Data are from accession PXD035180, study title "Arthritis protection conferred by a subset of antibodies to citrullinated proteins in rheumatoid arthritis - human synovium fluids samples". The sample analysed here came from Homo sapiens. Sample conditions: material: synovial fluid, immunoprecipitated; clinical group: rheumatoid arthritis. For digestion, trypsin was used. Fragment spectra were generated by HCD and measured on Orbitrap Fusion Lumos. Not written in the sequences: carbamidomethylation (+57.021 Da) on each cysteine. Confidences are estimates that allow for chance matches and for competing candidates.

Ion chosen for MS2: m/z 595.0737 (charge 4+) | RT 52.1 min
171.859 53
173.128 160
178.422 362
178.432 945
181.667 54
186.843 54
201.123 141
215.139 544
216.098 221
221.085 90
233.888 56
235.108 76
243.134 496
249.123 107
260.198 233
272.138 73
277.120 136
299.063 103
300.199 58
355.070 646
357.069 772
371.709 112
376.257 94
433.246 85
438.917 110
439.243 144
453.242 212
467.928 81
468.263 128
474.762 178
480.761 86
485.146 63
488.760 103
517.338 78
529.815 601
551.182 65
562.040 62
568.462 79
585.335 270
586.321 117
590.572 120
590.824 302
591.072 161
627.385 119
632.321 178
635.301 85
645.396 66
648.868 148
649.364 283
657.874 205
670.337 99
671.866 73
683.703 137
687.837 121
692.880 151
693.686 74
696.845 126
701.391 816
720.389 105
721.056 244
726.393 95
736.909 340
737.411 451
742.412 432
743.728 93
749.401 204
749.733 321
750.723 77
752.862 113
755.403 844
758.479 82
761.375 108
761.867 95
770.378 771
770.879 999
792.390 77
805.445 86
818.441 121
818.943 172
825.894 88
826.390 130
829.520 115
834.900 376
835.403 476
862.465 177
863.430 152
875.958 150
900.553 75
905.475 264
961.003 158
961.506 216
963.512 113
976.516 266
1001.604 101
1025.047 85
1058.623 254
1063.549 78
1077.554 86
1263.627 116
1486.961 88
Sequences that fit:
- ISQKGLDYASQQGTAALQKELK | near certain
PTMs: none
Molecular formula: C103H173N29O35
Explained intensity: 44%
Backbone bonds with an ion: 17 of 21
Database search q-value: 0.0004
From protein: Bactericidal permeability-increasing protein (BPI, P17213)
Protein's organism: Homo sapiens
Identified fragments: {"755.40": "y21³⁺", "701.39": "y13²⁺", "529.82": "y10²⁺", "737.41": "y14²⁺+i", "742.41": "b7", "736.91": "y14²⁺", "590.82": "p-NH3⁴⁺", "649.36": "y12-NH3²⁺", "585.34": "y11-NH3²⁺", "976.52": "b9", "905.48": "b8", "1058.62": "y10", "260.20": "y2", "961.51": "y18²⁺+i", "453.24": "b8²⁺", "657.87": "y12²⁺", "818.94": "y15²⁺+i", "591.07": "p-NH3⁴⁺+i", "173.13": "a2", "961.00": "y18²⁺", "692.88": "y13-NH3²⁺", "875.96": "y16²⁺", "648.87": "y12-H2O²⁺", "201.12": "b2", "683.70": "y19³⁺", "468.26": "y13³⁺+i", "818.44": "y15²⁺", "590.57": "p-H2O⁴⁺", "627.39": "b6", "829.52": "y7", "371.71": "b7²⁺", "438.92": "y12³⁺", "488.76": "b9²⁺", "1001.60": "y9", "726.39": "y20³⁺", "1025.05": "y19²⁺", "758.48": "y6", "467.93": "y13³⁺", "517.34": "y4", "1063.55": "b10", "900.55": "y8", "645.40": "y5"}
Probable co-eluting peptide: IEFEWNTGTNVDTKK (3+), giving b2 243.13, y3 376.26, y7 805.45, y8 862.47, y9 963.51, y10 1077.55